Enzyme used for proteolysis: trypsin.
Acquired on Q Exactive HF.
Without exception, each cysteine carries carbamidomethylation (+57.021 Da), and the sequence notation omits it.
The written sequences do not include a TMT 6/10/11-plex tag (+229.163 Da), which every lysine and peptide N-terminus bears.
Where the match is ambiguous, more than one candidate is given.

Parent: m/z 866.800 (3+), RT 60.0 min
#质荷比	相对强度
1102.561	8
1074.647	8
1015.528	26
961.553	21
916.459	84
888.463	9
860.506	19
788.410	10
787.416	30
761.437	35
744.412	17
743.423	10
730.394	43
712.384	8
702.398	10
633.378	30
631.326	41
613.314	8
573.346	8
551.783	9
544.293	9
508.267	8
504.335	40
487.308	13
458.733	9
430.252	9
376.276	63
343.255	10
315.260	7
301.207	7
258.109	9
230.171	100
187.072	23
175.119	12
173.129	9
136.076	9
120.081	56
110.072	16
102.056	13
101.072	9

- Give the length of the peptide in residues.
  The peptide has 20 residues.

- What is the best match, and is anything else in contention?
  AENSVGEVSSSTFLTVQEQK - almost certain

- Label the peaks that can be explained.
  101.072 -> imm. Q | 102.056 -> imm. E | 120.081 -> imm. F | 187.072 -> int. GE | 230.171 -> tag ion | 258.109 -> int. QE | 301.207 -> b(1) | 376.276 -> y(1) | 430.252 -> b(2) | 487.308 -> y(2)-NH3 | 504.335 -> y(2) | 544.293 -> b(3) | 613.314 -> b(4)-H2O | 631.326 -> b(4) | 633.378 -> y(3) | 702.398 -> a(5) | 712.384 -> b(5)-H2O | 730.394 -> b(5) | 743.423 -> y(4)-H2O | 744.412 -> y(4)-NH3 | 761.437 -> y(4) | 787.416 -> b(6) | 860.506 -> y(5) | 888.463 -> a(7) | 916.459 -> b(7) | 961.553 -> y(6) | 1015.528 -> b(8) | 1074.647 -> y(7) | 1102.561 -> b(9)